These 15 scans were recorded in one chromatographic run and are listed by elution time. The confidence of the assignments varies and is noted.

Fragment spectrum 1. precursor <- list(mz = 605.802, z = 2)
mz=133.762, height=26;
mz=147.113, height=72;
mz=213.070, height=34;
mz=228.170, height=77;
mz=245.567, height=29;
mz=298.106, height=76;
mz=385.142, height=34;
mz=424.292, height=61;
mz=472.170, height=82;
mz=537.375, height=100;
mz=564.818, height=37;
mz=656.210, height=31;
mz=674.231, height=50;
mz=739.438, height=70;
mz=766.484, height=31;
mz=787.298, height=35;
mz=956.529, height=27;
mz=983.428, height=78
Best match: no confident match

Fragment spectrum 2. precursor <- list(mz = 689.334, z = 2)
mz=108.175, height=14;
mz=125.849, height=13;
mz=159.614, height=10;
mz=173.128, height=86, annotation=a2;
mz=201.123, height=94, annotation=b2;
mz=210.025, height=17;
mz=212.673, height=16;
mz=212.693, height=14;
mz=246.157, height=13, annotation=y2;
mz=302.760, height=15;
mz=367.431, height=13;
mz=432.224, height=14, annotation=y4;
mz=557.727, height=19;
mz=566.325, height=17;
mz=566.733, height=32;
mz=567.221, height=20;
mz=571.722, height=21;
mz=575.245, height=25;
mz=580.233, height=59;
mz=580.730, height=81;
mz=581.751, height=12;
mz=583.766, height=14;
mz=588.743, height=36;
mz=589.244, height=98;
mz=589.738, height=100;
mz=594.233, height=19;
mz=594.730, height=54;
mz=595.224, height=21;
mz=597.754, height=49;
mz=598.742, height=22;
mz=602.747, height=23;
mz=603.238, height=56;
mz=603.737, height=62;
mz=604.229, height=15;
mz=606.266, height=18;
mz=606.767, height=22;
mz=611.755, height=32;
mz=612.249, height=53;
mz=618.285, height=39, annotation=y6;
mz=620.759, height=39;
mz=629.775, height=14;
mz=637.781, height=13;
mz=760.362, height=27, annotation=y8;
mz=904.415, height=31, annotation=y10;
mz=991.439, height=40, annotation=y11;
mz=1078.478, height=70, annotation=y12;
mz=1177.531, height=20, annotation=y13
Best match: TVVSSGSAAGEGEAR, probability 0.99
Theoretical neutral mass: 1376.6532 Da; Intensity explained: 27%; Bonds covered: 8 of 14; Protein: XK-related protein 4 (Xkr4, Q5GH59)

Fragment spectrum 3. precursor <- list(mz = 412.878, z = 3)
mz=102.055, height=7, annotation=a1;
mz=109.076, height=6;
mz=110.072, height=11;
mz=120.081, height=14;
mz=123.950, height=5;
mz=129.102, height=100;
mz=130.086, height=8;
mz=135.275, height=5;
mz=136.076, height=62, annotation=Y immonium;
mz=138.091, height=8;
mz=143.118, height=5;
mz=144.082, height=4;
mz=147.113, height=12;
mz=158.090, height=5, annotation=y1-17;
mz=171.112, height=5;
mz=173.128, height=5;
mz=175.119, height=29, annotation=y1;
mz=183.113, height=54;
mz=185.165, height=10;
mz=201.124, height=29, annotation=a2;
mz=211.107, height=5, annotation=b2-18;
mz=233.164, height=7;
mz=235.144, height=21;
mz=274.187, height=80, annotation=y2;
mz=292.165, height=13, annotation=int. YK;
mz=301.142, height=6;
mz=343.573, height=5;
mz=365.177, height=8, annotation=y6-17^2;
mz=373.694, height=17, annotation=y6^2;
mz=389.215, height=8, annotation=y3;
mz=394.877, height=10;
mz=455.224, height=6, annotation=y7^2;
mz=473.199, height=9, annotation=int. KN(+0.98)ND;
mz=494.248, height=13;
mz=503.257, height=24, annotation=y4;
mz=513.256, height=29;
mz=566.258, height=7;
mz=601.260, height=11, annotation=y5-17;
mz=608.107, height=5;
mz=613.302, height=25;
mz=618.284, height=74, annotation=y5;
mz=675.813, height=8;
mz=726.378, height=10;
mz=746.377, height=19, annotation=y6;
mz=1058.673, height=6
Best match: EVVYKN(+0.98)NDVR, probability 0.95
Theoretical neutral mass: 1235.6146 Da; Intensity explained: 50%; Bonds covered: 7 of 9

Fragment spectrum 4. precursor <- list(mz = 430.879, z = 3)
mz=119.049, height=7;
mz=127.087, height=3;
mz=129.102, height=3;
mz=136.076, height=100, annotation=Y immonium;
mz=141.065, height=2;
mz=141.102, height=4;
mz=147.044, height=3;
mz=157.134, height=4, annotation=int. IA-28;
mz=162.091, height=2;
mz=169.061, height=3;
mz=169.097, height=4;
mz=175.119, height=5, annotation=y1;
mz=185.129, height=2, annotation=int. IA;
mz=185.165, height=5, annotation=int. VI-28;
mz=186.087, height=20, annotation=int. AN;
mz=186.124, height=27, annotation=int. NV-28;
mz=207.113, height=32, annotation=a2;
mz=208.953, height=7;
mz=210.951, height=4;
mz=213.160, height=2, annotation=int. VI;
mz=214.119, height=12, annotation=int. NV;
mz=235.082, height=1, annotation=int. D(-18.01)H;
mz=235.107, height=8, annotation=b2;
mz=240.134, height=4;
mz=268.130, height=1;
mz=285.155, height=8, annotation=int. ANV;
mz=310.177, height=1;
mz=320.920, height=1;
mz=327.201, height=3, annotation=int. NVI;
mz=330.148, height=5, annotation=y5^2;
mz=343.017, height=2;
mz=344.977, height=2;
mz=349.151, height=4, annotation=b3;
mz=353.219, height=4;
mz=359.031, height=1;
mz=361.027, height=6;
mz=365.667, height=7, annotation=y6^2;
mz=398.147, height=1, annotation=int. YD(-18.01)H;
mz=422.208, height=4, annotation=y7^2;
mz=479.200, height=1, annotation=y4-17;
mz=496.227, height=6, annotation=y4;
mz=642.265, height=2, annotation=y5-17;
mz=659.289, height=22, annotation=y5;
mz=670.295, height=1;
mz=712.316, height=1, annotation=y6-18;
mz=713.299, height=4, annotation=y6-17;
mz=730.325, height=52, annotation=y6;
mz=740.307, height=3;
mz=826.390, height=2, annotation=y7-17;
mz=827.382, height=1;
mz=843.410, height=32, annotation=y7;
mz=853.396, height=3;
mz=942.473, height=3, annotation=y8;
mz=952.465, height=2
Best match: YANVIAYD(-18.01)HSR, probability 0.60 / YANVIAYDHS(-18.01)R, probability 0.25
The doubt is over which residue is modified.

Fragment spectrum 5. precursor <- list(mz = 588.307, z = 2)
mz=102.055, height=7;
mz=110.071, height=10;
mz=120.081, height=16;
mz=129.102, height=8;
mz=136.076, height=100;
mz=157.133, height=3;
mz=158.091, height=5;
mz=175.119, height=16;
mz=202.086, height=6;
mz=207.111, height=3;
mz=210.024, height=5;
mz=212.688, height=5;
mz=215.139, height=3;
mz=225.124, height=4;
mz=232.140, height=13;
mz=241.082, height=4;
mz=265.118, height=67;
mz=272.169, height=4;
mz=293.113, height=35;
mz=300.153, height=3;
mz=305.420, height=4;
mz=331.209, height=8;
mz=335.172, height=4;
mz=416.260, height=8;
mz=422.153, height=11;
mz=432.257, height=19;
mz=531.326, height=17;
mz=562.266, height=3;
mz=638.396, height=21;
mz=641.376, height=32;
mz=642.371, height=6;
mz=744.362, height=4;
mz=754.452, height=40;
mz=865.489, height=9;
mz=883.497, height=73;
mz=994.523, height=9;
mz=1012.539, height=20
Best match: none found

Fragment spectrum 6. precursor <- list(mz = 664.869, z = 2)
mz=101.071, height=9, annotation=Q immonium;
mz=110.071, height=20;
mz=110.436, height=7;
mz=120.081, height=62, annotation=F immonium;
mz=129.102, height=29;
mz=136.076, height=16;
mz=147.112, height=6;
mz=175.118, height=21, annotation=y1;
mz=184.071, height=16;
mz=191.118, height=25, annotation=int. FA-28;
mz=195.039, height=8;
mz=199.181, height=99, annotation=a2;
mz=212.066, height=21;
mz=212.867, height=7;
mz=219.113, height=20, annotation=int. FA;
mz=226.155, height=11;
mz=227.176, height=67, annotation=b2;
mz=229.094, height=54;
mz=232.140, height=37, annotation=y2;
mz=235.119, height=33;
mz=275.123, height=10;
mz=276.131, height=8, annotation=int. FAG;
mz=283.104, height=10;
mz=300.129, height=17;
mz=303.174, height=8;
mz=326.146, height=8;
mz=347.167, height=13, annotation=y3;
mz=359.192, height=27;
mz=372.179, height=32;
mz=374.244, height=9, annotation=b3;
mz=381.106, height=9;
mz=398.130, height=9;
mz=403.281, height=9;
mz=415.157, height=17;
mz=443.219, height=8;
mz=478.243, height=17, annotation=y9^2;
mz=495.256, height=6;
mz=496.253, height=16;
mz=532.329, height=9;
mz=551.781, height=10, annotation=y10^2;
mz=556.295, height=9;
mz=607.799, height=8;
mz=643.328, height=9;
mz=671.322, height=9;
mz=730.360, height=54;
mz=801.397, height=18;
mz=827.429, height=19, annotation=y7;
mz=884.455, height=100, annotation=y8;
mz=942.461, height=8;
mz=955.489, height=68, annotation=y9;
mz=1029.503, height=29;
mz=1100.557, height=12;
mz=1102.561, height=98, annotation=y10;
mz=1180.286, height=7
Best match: LIFAGKQLE(-18.01)DGR, probability 0.80 / LIFAGKQLED(-18.01)GR, probability 0.10
The doubt is over which residue is modified.

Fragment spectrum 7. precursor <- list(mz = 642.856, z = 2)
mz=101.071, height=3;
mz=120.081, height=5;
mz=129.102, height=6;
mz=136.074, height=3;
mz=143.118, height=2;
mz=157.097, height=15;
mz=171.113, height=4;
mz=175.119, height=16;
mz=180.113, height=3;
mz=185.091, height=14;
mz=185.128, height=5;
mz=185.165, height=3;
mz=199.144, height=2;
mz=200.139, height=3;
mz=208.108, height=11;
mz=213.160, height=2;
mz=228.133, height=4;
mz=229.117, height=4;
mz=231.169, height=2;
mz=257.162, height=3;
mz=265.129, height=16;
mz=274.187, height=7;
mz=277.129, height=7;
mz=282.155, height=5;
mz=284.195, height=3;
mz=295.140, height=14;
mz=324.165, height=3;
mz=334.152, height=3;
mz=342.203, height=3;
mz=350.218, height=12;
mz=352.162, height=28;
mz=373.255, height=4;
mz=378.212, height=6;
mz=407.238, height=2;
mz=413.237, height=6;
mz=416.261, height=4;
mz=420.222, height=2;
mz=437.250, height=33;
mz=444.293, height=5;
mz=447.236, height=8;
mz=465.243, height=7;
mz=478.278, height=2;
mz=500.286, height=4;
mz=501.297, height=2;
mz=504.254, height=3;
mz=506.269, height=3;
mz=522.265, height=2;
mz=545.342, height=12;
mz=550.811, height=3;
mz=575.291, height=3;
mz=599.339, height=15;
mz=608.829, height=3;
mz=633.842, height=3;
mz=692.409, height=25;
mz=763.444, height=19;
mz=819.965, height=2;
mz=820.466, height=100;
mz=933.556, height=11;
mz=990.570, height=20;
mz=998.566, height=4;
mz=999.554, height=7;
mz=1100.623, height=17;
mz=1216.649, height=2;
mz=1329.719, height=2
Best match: no confident match

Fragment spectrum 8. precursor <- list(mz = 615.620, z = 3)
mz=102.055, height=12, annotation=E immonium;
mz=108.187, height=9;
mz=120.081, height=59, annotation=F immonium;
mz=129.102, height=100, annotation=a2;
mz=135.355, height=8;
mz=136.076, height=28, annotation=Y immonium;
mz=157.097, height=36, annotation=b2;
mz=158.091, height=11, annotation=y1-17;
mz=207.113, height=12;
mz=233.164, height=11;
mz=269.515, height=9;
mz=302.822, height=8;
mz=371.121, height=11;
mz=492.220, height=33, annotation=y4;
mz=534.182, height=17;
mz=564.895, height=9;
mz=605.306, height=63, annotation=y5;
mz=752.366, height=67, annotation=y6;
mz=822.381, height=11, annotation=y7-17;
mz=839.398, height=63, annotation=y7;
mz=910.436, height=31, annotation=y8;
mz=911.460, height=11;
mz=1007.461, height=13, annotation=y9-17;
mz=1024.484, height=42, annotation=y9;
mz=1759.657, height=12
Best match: GVEGSDYINASFID(-18.01)GYR, probability 0.20 / GVEGSDYINASFLD(-18.01)GYR, probability 0.20
Leucine and isoleucine cannot be told apart here.

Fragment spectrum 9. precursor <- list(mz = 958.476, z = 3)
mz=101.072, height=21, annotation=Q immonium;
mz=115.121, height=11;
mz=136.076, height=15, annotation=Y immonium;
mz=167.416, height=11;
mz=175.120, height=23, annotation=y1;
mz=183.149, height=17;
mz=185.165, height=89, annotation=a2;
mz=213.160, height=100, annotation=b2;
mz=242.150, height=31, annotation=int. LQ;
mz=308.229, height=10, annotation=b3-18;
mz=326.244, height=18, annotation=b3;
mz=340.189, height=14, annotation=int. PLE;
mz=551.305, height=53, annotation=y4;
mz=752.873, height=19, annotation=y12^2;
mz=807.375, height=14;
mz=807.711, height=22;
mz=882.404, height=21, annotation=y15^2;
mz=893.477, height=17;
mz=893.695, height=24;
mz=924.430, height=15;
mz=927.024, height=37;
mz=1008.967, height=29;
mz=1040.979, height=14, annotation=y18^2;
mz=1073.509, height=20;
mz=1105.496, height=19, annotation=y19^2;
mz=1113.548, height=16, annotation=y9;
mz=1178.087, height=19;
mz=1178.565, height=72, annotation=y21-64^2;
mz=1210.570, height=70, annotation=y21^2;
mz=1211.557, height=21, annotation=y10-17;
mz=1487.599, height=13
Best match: VILQPLEGIM(+15.99)GSDYIN(+0.98)ANYVDGYRR, probability 0.65 / VILQPLEGIM(+15.99)GSDYINAN(+0.98)YVDGYRR, probability 0.20
The doubt is over which residue is modified.

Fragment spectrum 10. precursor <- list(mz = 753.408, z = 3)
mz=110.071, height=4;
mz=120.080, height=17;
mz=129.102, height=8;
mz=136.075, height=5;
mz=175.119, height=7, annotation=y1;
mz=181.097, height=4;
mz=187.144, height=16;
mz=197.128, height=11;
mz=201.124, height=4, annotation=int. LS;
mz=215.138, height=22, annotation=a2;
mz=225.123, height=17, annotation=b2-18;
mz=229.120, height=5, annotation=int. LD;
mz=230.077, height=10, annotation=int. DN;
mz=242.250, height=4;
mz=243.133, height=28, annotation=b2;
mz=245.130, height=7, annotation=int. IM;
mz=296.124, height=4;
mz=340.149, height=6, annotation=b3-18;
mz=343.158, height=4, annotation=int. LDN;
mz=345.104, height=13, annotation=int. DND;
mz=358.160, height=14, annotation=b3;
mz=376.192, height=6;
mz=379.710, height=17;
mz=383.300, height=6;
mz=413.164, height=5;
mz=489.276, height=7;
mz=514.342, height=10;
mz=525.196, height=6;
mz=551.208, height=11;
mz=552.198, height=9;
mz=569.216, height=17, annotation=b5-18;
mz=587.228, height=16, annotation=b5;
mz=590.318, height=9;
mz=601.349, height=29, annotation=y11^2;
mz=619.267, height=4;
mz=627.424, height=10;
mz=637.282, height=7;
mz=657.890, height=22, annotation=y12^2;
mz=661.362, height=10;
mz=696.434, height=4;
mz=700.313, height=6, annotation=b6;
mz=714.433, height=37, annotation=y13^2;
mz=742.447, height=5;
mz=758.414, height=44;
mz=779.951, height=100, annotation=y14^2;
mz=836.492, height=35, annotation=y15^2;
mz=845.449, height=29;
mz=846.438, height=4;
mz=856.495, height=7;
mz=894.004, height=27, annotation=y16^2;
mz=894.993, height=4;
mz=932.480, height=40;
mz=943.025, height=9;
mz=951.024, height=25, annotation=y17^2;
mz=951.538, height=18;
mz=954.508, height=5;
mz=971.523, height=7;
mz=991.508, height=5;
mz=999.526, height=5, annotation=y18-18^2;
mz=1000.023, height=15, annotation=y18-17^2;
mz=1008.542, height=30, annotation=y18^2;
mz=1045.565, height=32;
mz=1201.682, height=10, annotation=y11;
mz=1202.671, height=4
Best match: (+27.99)-TLDNDIMLIKLSSP(+15.99)VTLNAR, probability 0.35

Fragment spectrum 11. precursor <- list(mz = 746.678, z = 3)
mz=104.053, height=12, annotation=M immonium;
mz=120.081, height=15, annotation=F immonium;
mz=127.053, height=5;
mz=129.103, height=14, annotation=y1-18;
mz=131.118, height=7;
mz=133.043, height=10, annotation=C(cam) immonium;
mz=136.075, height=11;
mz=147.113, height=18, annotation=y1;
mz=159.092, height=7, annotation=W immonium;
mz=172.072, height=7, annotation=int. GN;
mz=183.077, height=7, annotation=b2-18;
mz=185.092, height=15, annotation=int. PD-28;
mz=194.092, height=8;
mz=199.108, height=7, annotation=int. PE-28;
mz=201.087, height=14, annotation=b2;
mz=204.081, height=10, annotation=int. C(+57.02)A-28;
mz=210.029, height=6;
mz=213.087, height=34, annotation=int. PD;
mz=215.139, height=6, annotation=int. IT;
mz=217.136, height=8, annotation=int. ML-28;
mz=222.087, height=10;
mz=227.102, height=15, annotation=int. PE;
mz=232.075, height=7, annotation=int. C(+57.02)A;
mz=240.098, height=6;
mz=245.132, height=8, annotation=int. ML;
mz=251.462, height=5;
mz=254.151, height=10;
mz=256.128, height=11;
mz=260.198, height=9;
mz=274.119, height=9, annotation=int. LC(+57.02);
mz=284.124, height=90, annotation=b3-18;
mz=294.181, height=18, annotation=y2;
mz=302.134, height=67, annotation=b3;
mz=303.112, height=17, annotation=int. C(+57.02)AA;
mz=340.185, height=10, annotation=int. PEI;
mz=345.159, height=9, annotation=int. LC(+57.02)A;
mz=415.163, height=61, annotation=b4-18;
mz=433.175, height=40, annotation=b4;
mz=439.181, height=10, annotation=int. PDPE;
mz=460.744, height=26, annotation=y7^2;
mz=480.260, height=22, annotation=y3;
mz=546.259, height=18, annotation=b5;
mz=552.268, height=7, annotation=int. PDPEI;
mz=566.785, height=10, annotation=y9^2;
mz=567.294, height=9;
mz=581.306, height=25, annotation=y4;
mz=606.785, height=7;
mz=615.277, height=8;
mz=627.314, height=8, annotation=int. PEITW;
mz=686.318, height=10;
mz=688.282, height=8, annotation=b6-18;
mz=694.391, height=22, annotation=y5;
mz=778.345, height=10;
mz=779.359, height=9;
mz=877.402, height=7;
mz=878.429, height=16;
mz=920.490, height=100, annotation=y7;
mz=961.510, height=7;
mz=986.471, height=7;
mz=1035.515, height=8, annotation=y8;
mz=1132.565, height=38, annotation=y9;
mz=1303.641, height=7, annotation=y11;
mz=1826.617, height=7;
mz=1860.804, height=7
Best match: (+27.99)-TATMLC(+57.02)AASGNPDPEITWFK, probability 0.90
Theoretical neutral mass: 2237.0133 Da; Intensity explained: 81%; Bonds covered: 13 of 19

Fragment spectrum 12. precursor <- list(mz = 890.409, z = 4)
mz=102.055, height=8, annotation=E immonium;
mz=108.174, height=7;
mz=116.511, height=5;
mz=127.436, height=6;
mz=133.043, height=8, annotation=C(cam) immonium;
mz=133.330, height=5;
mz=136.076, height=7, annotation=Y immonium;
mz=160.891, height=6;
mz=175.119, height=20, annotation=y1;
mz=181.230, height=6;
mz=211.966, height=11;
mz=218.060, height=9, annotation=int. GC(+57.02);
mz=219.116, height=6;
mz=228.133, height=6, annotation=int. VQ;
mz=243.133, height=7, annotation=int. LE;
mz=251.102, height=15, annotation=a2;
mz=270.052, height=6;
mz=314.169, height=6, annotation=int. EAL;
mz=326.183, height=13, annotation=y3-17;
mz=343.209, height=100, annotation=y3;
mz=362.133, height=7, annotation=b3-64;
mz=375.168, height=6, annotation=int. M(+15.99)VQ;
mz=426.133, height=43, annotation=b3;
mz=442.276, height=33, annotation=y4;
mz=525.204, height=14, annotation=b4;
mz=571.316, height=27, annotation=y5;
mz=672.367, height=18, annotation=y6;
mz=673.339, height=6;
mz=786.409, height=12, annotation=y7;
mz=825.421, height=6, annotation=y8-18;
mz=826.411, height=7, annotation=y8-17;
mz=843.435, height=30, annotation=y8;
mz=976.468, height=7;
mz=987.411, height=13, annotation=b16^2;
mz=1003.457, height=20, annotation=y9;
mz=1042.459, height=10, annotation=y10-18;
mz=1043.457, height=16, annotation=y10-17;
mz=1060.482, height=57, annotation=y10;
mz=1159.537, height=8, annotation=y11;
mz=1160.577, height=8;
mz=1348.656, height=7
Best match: N(+0.98)YM(+15.99)VQTEDQYSFIHEALLEAVGC(+57.02)GNTEVPAR, probability 0.90
Theoretical neutral mass: 3557.6079 Da; Intensity explained: 86%; Bonds covered: 13 of 30

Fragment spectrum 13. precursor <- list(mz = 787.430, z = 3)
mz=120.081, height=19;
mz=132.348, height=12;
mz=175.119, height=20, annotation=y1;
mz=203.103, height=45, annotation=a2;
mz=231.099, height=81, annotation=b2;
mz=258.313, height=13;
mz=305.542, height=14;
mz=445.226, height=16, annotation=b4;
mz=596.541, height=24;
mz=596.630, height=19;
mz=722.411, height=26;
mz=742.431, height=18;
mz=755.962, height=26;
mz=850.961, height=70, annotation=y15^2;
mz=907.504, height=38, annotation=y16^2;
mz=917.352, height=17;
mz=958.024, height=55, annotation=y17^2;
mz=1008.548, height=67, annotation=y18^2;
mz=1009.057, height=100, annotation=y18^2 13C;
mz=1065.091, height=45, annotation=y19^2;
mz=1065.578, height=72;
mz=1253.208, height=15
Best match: TELTTLEEVLSERVELVAATR at M+1, probability 0.90
Theoretical neutral mass: 2358.2642 Da; Intensity explained: 66%; Bonds covered: 6 of 20

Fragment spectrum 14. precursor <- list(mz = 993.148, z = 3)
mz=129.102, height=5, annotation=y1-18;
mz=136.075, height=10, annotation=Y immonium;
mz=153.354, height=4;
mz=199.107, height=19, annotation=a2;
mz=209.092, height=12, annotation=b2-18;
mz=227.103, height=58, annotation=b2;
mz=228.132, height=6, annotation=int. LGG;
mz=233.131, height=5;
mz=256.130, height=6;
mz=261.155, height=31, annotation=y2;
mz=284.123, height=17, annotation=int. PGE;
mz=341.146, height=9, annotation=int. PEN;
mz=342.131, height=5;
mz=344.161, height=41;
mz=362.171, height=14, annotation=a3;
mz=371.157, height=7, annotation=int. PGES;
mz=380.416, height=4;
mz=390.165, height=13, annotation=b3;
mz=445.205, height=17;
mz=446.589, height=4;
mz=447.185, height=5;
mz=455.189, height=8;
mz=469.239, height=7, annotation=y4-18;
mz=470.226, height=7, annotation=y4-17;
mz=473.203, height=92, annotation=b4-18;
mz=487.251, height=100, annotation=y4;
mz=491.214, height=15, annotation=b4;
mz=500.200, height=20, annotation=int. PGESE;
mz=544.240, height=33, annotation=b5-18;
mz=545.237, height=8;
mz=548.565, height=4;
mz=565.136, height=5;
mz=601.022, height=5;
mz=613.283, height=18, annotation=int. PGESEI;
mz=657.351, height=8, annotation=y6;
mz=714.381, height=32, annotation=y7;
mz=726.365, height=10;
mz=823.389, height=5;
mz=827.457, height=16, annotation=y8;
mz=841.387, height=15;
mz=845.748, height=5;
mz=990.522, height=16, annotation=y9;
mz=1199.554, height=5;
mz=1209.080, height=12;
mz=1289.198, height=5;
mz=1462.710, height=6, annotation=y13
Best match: (+27.99)-TPYTAPGESEILDLDDELYLGGLPENK, probability 0.40

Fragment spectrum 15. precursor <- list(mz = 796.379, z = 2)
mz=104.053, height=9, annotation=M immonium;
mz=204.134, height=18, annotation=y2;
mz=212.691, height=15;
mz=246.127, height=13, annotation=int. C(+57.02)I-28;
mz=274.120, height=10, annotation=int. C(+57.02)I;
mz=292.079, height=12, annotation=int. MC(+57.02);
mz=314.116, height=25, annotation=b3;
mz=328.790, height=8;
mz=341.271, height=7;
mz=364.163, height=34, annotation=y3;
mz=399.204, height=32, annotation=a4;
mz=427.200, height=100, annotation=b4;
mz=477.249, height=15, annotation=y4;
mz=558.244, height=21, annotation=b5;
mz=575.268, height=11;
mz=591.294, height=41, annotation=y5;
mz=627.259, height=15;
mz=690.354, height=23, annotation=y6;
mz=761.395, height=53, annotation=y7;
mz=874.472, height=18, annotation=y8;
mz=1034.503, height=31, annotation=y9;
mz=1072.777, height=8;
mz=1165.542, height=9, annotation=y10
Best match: C(+39.99)GLLMC(+57.02)IAVNLC(+57.02)GK, probability 0.70

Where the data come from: Organisms in this study: Mus musculus and Rattus norvegicus. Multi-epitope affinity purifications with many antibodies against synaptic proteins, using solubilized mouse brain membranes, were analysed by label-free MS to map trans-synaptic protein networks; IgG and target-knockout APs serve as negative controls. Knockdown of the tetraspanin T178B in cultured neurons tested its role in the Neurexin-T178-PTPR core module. Digested with trypsin.